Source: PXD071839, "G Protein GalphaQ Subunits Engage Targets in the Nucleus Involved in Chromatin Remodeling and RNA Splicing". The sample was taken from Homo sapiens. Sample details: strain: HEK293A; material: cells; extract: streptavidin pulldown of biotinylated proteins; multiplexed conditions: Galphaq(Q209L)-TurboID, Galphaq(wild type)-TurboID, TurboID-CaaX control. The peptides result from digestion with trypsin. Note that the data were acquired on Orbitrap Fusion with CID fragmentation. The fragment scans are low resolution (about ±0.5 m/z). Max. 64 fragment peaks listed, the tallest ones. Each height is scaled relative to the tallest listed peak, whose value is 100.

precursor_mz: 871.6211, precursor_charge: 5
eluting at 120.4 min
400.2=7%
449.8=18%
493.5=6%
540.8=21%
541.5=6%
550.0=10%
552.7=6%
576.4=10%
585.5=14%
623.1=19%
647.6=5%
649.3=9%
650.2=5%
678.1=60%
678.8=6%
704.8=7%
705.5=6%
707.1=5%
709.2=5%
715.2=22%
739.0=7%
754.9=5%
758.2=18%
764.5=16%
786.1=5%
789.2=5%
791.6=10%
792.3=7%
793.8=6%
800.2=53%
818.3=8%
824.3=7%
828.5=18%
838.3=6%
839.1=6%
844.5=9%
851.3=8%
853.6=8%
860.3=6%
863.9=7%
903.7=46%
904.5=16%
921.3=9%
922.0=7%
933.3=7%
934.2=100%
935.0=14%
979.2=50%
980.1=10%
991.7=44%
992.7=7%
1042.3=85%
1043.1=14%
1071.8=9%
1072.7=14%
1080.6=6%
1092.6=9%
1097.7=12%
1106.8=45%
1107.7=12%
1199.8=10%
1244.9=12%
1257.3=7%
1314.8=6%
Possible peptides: {"(+304.21)-ASAGHAVSIAQDDAGADDWETDPDFVNDVSEK(+304.21)EQR": "99%"}
Share of listed intensity explained: 55%
Bond coverage: 16 of 34
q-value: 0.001
Source protein: Src substrate cortactin (CTTN, Q14247)
Protein positions: 4-38
Species: Homo sapiens
Ions assigned: 704.8 y9 2+, 934.2 y13 2+, 991.7 y14 2+, 1042.3 y15 2+, 1106.8 y16 2+, 1199.8 y17 2+, 1257.3 y18 2+, 1314.8 y19 2+, 449.8 b7 2+, 493.5 b8 2+, 550.0 b9 2+, 585.5 b10 2+, 649.3 b11 2+, 707.1 b12 2+, 764.5 b13 2+, 828.5 b15 2+, 863.9 b16 2+, 921.3 b17 2+, 979.2 b18 2+, 1244.9 b22 2+, 540.8 y6 2+ or b9-H2O 2+, 800.2 y17 3+ or b14 2+